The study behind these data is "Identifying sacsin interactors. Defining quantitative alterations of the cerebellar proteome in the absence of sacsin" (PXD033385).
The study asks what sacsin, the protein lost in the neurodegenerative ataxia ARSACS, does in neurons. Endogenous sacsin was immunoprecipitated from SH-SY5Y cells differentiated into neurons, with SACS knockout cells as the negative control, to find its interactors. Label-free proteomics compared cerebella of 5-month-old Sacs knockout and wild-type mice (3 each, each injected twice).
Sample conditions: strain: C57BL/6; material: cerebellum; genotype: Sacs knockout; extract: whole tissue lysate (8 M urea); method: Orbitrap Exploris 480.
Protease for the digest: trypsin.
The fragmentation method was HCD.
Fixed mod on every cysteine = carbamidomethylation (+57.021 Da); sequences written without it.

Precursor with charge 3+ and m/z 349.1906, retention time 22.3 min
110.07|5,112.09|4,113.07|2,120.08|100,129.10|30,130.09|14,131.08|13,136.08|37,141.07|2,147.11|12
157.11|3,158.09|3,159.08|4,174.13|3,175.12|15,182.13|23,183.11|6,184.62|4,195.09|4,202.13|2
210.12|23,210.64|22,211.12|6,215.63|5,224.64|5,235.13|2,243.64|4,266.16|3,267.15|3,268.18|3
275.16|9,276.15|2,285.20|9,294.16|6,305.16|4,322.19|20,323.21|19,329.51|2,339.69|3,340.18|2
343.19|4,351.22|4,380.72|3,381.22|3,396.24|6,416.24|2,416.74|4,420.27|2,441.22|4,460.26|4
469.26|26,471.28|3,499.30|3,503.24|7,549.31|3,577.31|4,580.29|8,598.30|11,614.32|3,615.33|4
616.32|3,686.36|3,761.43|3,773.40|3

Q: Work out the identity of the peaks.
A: [(175.12, "y1"), (322.19, "y2"), (469.26, "y3"), (235.13, "y3(2+)"), (598.30, "y4"), (285.20, "b2"), (224.64, "b3(2+)"), (577.31, "b4"), (157.11, "y1-H2O"), (158.09, "y1-NH3"), (305.16, "y2-NH3"), (580.29, "y4-H2O"), (268.18, "b2-NH3"), (215.63, "b3-H2O(2+)"), (420.27, "a3"), (549.31, "a4"), (343.19, "p-H2O(3+)"), (112.09, "imm(R-NH3)"), (120.08, "imm(F)"), (136.08, "imm(Y)")]

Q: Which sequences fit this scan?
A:
#1 RKYEFFR (prob. 0.99)

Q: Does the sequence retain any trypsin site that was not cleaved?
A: 2, C-terminal to R1 and K2.

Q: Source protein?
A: E3 ubiquitin-protein ligase NEDD4 (NEDD4, P46934, Homo sapiens), residues 943 to 949 (other genes whose proteins hold it: 1).

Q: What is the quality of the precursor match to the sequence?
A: The m/z should be 349.1908 in theory, so the error is -0.5 ppm.